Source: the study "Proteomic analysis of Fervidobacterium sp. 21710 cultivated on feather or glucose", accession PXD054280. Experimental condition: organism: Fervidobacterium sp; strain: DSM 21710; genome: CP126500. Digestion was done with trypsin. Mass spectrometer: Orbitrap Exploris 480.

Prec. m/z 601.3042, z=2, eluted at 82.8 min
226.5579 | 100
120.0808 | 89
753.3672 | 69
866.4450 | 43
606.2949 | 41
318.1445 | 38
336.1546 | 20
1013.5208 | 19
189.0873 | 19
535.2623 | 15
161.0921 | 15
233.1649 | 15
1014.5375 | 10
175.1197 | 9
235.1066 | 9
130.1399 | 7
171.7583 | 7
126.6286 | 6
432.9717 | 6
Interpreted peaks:
m/z 175.1197: y1
m/z 535.2623: y4
m/z 606.2949: y5
m/z 753.3672: y6
m/z 866.4450: y7
m/z 1013.5208: y8
m/z 189.0873: b2
m/z 336.1546: b3
m/z 318.1445: b3-H2O
m/z 161.0921: a2
m/z 235.1066: int. SF
m/z 120.0808: imm F
Peptide call: TSFLFASWSR (0.99)
Modified residues: none
Theoretical neutral mass: 1200.5928 Da
Mass error: +0.9 ppm
Bond coverage: 6 of 9
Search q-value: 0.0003
Measured neutral mass: 1200.594 Da